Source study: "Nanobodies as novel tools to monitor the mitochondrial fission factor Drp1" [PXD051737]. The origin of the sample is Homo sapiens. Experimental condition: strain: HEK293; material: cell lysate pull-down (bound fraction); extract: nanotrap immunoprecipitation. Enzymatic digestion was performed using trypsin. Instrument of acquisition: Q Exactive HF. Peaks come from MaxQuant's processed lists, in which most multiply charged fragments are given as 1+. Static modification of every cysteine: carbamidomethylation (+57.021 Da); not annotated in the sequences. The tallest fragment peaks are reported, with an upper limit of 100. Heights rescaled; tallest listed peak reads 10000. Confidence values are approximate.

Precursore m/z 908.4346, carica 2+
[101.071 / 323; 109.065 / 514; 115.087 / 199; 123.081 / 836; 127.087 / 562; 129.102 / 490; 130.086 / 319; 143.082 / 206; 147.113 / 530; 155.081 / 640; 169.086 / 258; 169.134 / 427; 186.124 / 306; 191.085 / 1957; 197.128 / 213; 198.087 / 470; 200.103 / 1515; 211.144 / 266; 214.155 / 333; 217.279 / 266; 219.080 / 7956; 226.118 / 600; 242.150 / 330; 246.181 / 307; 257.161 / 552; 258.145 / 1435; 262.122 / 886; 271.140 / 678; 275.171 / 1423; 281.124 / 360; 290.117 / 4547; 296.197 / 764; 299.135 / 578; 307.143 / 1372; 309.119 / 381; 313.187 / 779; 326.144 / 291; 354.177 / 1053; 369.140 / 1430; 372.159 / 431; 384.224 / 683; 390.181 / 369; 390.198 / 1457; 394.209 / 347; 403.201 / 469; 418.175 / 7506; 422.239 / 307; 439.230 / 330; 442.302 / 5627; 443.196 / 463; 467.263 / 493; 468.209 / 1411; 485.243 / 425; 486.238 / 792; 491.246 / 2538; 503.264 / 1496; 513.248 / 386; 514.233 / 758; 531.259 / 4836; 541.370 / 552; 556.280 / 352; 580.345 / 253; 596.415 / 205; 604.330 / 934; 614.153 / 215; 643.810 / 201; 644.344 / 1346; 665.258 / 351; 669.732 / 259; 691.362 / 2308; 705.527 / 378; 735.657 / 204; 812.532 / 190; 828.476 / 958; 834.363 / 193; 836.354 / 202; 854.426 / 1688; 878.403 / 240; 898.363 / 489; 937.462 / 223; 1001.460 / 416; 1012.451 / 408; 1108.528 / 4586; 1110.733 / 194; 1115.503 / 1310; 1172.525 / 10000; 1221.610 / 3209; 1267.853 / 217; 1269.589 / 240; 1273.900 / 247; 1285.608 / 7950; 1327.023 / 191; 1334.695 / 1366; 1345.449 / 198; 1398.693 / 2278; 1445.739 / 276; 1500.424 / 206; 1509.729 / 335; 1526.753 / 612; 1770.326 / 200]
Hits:
1) M(ox)AAQIIGNM(ox)YSLTDQK, probability 99%
Chemical formula: C76H126N20O27S2
Error: +0.2 ppm
Bond coverage: 14 of 15
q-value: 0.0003
Organism: Homo sapiens
Observed mass: 1814.855 Da
Order taken from the database: M1-A2
Identified fragments: 101.07 (imm Q), 115.09 (int AA-CO), 129.10 (y1-H2O), 130.09 (y1-NH3), 143.08 (int AA), 147.11 (y1), 155.08 (b2-CH4SO), 191.09 (a2), 200.10 (int AQ), 214.16 (int QI-CO), 219.08 (b2), 226.12 (b3-CH4SO), 242.15 (int QI), 257.16 (y2-H2O), 258.15 (y2-NH3), 262.12 (a3), 271.14 (int AAQ), 275.17 (y2), 290.12 (b3), 313.19 (int AQI), 354.18 (b4-CH4SO), 384.22 (int AAQI), 390.18 (a4), 390.20 (y3), 418.18 (b4), 467.26 (b5-CH4SO), 491.25 (y4), 503.26 (a5), 513.25 (b5-H2O), 514.23 (b5-NH3), 531.26 (b5), 580.35 (b6-CH4SO), 604.33 (y5), 644.34 (b6), 691.36 (y6), 854.43 (y7), 937.46 (y8-CH4SO), 1001.46 (y8), 1108.53 (y10-CH4SO), 1115.50 (y9), 1172.53 (y10), 1221.61 (y11-CH4SO), 1285.61 (y11), 1334.70 (y12-CH4SO), 1398.69 (y12), 1509.73 (y13-NH3), 1526.75 (y13)